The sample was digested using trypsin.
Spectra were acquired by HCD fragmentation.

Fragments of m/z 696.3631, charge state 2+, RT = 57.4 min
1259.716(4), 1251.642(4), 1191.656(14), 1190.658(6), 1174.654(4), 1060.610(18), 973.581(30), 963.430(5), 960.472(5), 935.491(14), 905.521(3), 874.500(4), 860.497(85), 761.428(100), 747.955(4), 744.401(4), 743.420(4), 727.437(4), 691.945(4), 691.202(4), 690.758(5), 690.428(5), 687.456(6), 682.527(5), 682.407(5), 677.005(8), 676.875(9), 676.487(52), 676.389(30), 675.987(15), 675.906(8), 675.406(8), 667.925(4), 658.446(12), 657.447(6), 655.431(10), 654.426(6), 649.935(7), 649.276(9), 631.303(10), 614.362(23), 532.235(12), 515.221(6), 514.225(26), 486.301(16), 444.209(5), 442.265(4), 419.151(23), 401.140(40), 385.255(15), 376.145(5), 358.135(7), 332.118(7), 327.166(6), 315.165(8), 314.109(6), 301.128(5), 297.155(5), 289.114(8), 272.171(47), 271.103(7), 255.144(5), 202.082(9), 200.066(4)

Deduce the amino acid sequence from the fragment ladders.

The precursor at m/z 696.3631 with charge 2+ has a neutral mass of 1390.712 Da.

Stepping through the y ions from the C-terminus, beginning from water plus a proton (19.018):
y2 272.171: +253.153 = a gap consistent with P + R
y3 385.255: +113.084 = L/I
y4 486.301: +101.046 = T
y5 614.362: +128.061 = Q
y6 761.428: +147.066 = F
y7 860.497: +99.069 = V
y8 973.581: +113.084 = L/I
y9 1060.610: +87.029 = S
y10 1174.654: +114.044 = N
The whole peptide (MH+) lies 217.06 above the last y ion, matching a gap consistent with C(+57.02) + G

b series | from N-terminus | start H+ (1.007):
b(n) 332.118: +331.111 = a gap (residues unknown)
b(n) 419.151: +87.033 = S
b(n) 532.235: +113.084 = L/I
b(n) 631.303: +99.068 = V

From these steps alone: {217.06}NSLVFQTL{253.153}. I and L are not distinguished.

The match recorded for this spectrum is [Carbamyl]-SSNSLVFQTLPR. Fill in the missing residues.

217.06 Da is [Carbamyl]-SS, whose residues add up to 217.070.
253.153 Da is PR, whose residues add up to 253.154.
Its calculated mass is 1390.720 Da, and the precursor gives 1390.712.

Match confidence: 0.99
Identified fragments: b2-H2O 200.066 | int. SN 202.082 | y2-NH3 255.144 | int. SNS-H2O 271.103 | y2 272.171 | int. SNS 289.114 | int. NSL-H2O 297.155 | b3-H2O 314.109 | int. NSL 315.165 | b3 332.118 | y3 385.255 | b4-H2O 401.140 | b4 419.151 | y4 486.301 | b5-H2O 514.225 | b5 532.235 | y5 614.362 | b6 631.303 | y6-H2O 743.420 | y6-NH3 744.401 | y6 761.428 | y7 860.497 | y8 973.581 | y9 1060.610 | y10 1174.654